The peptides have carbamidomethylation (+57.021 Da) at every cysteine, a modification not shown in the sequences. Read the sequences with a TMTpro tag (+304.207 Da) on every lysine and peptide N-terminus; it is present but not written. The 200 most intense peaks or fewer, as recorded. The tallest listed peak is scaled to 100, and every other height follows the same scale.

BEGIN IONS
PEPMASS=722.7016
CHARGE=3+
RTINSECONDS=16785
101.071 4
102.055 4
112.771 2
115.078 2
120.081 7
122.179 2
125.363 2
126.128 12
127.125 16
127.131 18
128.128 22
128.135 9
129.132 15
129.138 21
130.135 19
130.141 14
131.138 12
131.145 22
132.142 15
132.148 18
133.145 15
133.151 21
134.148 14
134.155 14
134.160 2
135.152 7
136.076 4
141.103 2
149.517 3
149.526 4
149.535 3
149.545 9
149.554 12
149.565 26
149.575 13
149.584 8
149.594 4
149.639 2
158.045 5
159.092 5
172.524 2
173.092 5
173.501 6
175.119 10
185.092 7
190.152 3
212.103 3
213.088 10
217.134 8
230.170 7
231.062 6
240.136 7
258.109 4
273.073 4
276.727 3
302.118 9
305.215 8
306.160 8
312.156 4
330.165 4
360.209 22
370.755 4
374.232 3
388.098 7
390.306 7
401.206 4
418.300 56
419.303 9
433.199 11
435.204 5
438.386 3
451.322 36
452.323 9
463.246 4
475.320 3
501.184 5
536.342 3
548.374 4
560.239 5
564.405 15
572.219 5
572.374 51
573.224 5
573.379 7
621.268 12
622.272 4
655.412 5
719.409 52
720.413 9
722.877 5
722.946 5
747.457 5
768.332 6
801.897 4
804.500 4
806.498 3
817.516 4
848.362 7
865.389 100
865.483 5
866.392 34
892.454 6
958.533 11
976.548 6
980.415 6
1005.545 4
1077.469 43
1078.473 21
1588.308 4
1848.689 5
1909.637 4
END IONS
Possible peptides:
  LPGM(ox)IGSLPDPFGEEMR - 99%
Molecular formula: C89[13C]7H153N21[15N]2O29S2 | Precursor mass error: +0.4 ppm | Species: Mus musculus | Neutral mass: 2165.083 Da | Order not shown by the fragments: P2-G3, I5-S7, G13-E14
Labelled peaks:
102.06: E immonium
120.08: F immonium
126.13: tag reporter
127.13: tag reporter
127.13: tag reporter
128.13: tag reporter
128.14: tag reporter
129.13: tag reporter
129.14: tag reporter
130.14: tag reporter
130.14: tag reporter
131.14: tag reporter
131.15: tag reporter
132.14: tag reporter
132.15: tag reporter
133.15: tag reporter
133.15: tag reporter
134.15: tag reporter
134.16: tag reporter
134.16: tag reporter
135.15: tag reporter
175.12: y1+
185.09: int(PD-CO)
213.09: int(PD)
302.12: int(PGM(ox))
305.22: whole tag
306.16: y2+
390.31: a1+
418.30: b1+
419.30: b1+ 13C
433.20: y7++
435.20: y3+
560.24: int(PFGEE)
572.37: b3+
573.38: b3+ 13C
621.27: y5+
622.27: y5+ 13C
655.41: b4-CH4SO+
719.41: b4+
720.41: b4+ 13C
768.33: y6+
848.36: y7-NH3+
865.39: y7+
866.39: y7+ 13C
958.53: b7-H2O+
976.55: b7+
980.42: y8+
1077.47: y9+
1078.47: y9+ 13C

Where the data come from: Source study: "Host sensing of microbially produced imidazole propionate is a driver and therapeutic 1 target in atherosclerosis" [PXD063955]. The sample was taken from Mus musculus. The protease used was trypsin. Peptides were fragmented with HCD and the spectra were recorded on Orbitrap Fusion.